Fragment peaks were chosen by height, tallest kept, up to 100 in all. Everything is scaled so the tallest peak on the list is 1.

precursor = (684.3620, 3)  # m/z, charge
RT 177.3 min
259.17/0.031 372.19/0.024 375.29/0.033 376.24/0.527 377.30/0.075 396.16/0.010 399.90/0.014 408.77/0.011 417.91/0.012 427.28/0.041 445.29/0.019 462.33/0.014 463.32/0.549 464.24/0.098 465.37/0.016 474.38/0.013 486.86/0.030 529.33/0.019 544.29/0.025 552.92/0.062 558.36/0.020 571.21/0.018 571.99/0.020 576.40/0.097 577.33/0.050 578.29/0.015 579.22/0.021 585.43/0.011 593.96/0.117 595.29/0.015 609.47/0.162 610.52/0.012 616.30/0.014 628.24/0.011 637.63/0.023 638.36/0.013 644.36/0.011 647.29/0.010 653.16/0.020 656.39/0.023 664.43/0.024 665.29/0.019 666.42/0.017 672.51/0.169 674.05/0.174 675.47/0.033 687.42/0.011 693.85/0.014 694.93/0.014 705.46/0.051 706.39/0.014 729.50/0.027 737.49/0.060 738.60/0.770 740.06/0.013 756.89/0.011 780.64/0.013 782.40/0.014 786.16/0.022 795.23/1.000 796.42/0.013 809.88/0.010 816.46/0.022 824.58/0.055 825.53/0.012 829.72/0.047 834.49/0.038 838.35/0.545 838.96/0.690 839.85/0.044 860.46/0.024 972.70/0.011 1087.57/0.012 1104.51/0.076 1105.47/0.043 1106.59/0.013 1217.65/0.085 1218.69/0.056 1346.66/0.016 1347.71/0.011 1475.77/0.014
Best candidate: [+229.1629]-SVLDSEDEIEELSK[+229.1629] (confident)
Calculated mass: 2050.0723 Da
Mass error: -4.0 ppm
Bond coverage: 7 of 13
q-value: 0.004
From protein: Chitinase domain-containing protein 1 (Chid1, A0JPQ9)
Species: Rattus norvegicus
Measured neutral mass: 2050.064 Da
Peak labels: 376.24 (y(1)), 377.30 (y(1) isotope), 463.32 (y(2)), 464.24 (y(2) isotope), 552.92 (b(8)++), 576.40 (y(3)), 577.33 (y(3) isotope), 609.47 (b(9)++), 674.05 (b(10)++), 705.46 (y(4)), 706.39 (y(4) isotope), 729.50 (b(11)-H2O++), 738.60 (b(11)++), 795.23 (b(12)++), 816.46 (y(5)-H2O), 834.49 (y(5)), 838.35 (b(13)++), 860.46 (b(6)), 1104.51 (b(8)), 1105.47 (b(8) isotope), 1217.65 (b(9)), 1218.69 (b(9) isotope), 1346.66 (b(10)), 1347.71 (b(10) isotope)

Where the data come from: Species: Rattus norvegicus. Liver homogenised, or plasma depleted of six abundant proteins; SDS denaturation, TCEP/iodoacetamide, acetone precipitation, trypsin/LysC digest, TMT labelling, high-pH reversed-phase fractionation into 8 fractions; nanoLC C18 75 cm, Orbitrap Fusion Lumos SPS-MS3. Recorded for this sample: strain: Han Wistar (RjHan:WI); time: 12 weeks on diet; diet: CDAA and CSAA animals mixed in one TMT plex. Proteins were subjected to digestion with trypsin. MS2 spectra: CID, acquired on Orbitrap Fusion Lumos. Fragments were measured at unit resolution, so match them within 0.5 m/z.